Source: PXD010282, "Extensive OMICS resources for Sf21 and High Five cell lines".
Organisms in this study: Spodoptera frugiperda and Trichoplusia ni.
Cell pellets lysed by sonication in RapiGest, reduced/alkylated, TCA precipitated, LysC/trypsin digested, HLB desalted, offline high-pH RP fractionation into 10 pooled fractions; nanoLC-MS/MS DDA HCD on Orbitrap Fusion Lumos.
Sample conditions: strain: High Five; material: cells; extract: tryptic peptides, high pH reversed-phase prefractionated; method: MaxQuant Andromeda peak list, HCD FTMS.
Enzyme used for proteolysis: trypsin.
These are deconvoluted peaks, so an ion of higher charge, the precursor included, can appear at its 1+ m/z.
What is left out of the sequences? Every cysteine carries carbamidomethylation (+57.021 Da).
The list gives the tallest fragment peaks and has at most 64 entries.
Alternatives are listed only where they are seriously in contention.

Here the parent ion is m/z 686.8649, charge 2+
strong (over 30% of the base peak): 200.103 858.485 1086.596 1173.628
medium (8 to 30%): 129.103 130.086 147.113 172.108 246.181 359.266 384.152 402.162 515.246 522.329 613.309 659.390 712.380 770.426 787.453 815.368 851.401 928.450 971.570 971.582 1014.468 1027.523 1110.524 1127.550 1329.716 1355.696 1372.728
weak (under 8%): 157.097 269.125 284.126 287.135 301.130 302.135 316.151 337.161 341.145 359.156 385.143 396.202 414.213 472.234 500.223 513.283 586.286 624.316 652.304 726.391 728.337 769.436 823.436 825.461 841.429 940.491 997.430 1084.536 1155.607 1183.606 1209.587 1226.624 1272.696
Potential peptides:
  (carb)-GVSDLAQHYLVK 85%
  none of these 15%
Intensity explained: 75% | Bonds covered: 11 of 11 | Neutral mass: 1371.715 Da
Marked peaks: 129.10 (y1-H2O+); 130.09 (y1-NH3+); 147.11 (y1+); 172.11 (a2+); 200.10 (b2+); 246.18 (y2+); 269.13 (b3-H2O+); 284.13 (int VSD-H2O); 287.14 (b3+); 301.13 (int HY); 302.14 (int VSD); 316.15 (int SDL); 337.16 (int AQH); 359.27 (y3+); 384.15 (b4-H2O+); 402.16 (b4+); 414.21 (int HYL); 500.22 (int AQHY); 513.28 (int HYLV); 515.25 (b5+); 522.33 (y4+); 586.29 (b6+); 659.39 (y5+); 770.43 (y6-NH3+); 787.45 (y6+); 851.40 (b8+); 858.49 (y7+); 971.57 (y8+); 997.43 (b9-NH3+); 1014.47 (b9+); 1086.60 (y9+); 1110.52 (b10-NH3+); 1127.55 (b10+); 1155.61 (y10-H2O+); 1173.63 (y10+); 1209.59 (b11-NH3+); 1226.62 (b11+); 1272.70 (y11+); 1372.73 (p+)